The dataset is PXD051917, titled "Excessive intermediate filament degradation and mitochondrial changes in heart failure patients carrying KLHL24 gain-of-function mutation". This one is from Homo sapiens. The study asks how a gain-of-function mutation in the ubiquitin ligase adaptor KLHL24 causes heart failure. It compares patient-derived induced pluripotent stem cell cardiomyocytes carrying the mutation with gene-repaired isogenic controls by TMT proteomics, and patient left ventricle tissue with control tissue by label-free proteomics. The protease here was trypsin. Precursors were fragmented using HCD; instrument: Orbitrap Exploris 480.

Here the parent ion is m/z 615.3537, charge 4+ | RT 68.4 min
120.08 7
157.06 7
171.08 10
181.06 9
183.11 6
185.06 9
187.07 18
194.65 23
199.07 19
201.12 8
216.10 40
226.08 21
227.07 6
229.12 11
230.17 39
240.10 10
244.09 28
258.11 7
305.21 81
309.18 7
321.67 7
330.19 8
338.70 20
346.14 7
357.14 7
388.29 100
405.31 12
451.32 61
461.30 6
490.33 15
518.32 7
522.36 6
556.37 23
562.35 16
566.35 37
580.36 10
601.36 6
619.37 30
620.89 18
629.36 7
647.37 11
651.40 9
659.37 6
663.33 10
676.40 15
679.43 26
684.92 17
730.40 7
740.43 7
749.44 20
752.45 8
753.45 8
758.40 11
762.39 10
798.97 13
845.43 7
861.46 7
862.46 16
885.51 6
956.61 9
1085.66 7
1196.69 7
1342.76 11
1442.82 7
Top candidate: NEK(+304.21)GEVEQEK(+304.21)LDK(+304.21) (very high)
Modifications: a TMTpro tag on K3, a TMTpro tag on K10 and a TMTpro tag on K13
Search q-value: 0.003
From protein: Plasma membrane calcium-transporting ATPase 4 (ATP2B4, P23634)
Location: 733-745
Taxon: Homo sapiens
Neutral mass: 2457.386 Da
Peak assignments: 216.10 = a2 | 226.08 = b2-H2O | 227.07 = b2-NH3 | 244.09 = b2 | 305.21 = cleaved tag | 330.19 = b3-NH3++ | 338.70 = b3++ | 451.32 = y1 | 556.37 = y4++ | 566.35 = y2 | 601.36 = internal EK(+304.21)G-H2O | 619.37 = internal EK(+304.21)G | 620.89 = y5++ | 659.37 = b3-NH3 | 676.40 = b3 | 679.43 = y3 | 684.92 = y6++ | 740.43 = y7-H2O++ | 749.44 = y7++ | 798.97 = y8++ | 845.43 = b5-NH3 | 862.46 = b5